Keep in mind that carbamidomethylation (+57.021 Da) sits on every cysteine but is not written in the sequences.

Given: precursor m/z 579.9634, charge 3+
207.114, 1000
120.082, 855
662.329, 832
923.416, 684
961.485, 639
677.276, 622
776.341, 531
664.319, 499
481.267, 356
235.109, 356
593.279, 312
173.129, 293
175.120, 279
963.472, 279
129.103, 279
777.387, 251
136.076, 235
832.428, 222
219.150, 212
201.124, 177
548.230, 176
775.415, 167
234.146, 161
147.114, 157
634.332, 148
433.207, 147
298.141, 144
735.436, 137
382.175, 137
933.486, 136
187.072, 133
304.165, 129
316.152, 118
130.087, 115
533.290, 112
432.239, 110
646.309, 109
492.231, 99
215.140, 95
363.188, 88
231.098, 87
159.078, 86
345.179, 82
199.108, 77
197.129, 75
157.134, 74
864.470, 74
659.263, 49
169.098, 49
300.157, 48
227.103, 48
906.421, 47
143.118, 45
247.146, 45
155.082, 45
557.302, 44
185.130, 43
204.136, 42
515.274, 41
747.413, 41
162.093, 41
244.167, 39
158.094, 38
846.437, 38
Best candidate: RFQTEIGELATEESK - very strong
Mass error: +5.9 ppm | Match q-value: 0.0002 | Precursor neutral mass: 1736.868 Da
Ion assignments: 120.082 = imm. F | 129.103 = y1-H2O | 130.087 = y1-NH3 | 147.114 = y1 | 234.146 = y2 | 300.157 = int EIG | 345.179 = y3-H2O | 363.188 = y3 | 432.239 = b3 | 492.231 = y4 | 515.274 = b4-H2O | 533.290 = b4 | 593.279 = y5 | 634.332 = a5 | 646.309 = y6-H2O | 662.329 = b5 | 664.319 = y6 | 775.415 = b6 | 777.387 = y7 | 832.428 = b7 | 933.486 = a8 | 961.485 = b8 | 963.472 = y9

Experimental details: The biological source of the sample is Arabidopsis thaliana. Conditions of this sample: strain: Col-0; genotype: wild type; material: seedlings (cotyledons); treatment: none (no lincomycin); time: 6 days after sowing; extract: soluble protein fraction. Peptides were produced with trypsin as the protease. Instrument = Q Exactive.